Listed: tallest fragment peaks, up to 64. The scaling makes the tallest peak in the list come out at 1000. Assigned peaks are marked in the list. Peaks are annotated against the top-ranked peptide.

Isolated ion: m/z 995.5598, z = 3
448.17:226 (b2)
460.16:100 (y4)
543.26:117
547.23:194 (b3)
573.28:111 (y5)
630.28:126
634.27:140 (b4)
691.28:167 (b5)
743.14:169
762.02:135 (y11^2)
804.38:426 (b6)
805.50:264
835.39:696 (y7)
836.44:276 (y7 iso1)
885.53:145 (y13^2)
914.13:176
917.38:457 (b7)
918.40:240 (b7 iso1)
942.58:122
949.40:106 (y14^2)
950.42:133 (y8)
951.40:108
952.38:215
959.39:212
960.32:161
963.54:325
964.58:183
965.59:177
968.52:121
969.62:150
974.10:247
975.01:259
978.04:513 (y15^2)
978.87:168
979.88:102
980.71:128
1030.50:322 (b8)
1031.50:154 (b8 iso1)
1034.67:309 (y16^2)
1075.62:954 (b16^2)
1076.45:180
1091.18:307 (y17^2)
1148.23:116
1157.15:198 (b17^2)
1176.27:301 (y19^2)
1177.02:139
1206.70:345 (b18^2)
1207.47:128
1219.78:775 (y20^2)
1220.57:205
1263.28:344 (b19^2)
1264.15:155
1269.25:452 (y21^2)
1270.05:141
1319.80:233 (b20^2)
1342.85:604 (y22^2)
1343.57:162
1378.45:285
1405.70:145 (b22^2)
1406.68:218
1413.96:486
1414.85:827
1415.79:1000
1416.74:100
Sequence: (+229.16)-AFVSGLLIGQC(+57.02)SSQK(+229.16)DYVILATR
Certainty: 0.99
PTMs: a TMT 6/10/11-plex tag on the N-terminus, carbamidomethylation on C11 and a TMT 6/10/11-plex tag on K15
Matched intensity: 55%
Cleavages seen: 18 of 22
Protein: Protein odr-4 homolog (ODR4, Q5SWX8)
Protein positions: 24-46
Taxon: Homo sapiens
Residues the ladder does not order: C11-S12, S13-K15, A21-T22

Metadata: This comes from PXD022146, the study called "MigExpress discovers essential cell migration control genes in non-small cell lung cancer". The sample was prepared from Homo sapiens. Sample conditions: material: cultured cells (cell lysate); medium: RPMI with 10% FBS. The digesting enzyme was trypsin. The peptide ions were fragmented by CID; the mass spectrometer was Orbitrap Fusion Lumos. Expect fragment mass errors of up to 0.5 m/z.